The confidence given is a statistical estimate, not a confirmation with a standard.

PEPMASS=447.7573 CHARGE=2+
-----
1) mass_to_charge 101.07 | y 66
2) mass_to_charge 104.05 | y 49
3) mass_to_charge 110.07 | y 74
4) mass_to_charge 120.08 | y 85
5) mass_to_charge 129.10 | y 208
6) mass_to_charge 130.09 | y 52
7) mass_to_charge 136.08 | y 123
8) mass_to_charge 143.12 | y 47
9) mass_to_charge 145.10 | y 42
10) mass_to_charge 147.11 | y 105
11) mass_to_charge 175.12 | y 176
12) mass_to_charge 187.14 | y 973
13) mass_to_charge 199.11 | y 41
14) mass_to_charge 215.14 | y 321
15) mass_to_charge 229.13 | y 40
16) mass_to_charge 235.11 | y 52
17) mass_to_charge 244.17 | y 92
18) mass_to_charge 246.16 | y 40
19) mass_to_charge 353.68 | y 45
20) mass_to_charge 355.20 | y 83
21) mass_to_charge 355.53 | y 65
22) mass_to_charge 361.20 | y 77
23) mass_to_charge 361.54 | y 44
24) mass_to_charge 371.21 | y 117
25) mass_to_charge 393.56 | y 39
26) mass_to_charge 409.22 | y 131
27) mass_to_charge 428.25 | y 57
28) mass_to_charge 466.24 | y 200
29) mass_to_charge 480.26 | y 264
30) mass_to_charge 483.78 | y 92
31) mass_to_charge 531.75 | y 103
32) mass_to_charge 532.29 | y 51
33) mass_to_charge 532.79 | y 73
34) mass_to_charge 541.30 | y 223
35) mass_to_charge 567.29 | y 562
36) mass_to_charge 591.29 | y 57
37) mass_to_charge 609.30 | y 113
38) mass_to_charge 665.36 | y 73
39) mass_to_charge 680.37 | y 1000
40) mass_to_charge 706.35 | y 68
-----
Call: TIITGYAR
Estimated confidence: very high, 99%
Precursor mass error: +3.3 ppm | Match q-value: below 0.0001 | Taxon: Cellulophaga lytica | Measured neutral mass: 893.500 Da | Order not shown by the fragments: T1-I2
Peak identities:
  136.08 immonium Y
  175.12 y1
  187.14 a2
  215.14 b2
  229.13 y2-17
  235.11 int. YA
  246.16 y2
  409.22 y3
  466.24 y4
  567.29 y5
  680.37 y6

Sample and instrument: Organisms in this study: Cellulophaga lytica and Pseudosulfitobacter pseudonitzschiae. Experimental condition: material: cells from agar colonies; medium: RMAR agar (1.2% agar). Cleaved with trypsin. Tandem mass spectra were obtained on Orbitrap Exploris 480 by means of HCD fragmentation.